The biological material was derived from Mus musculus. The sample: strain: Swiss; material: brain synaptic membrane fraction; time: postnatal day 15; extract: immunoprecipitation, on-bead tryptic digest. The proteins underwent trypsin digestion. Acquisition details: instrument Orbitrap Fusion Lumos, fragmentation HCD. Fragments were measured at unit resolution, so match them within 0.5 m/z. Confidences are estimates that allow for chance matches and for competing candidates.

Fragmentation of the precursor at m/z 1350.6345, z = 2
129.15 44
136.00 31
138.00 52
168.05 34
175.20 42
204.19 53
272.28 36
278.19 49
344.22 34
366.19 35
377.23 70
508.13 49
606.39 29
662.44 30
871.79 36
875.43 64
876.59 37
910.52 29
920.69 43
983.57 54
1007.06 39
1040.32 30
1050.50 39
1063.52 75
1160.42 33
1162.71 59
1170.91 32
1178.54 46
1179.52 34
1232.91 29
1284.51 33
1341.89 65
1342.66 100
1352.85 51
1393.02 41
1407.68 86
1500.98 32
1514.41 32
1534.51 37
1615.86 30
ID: NYVMIDDISELTKDSTPTASESQR (prob. 90%)
Share of listed intensity explained: 43%
Backbone bonds with an ion: 10 of 23
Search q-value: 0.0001
Protein: Protein bassoon (Bsn, O88737)
Protein positions: 3239-3262
Species: Mus musculus
Ion assignments: Imm-Y (136.00), y1 (175.20), b2 (278.19), b3 (377.23), b4 (508.13), y5 (606.39), y8 (875.43), y8 isotope (876.59), y19 2+ (1040.32), y10 (1063.52), y21 2+ (1162.71), y11 (1178.54), y11 isotope (1179.52), precursor-H2O 2+ (1341.89), y13 (1407.68)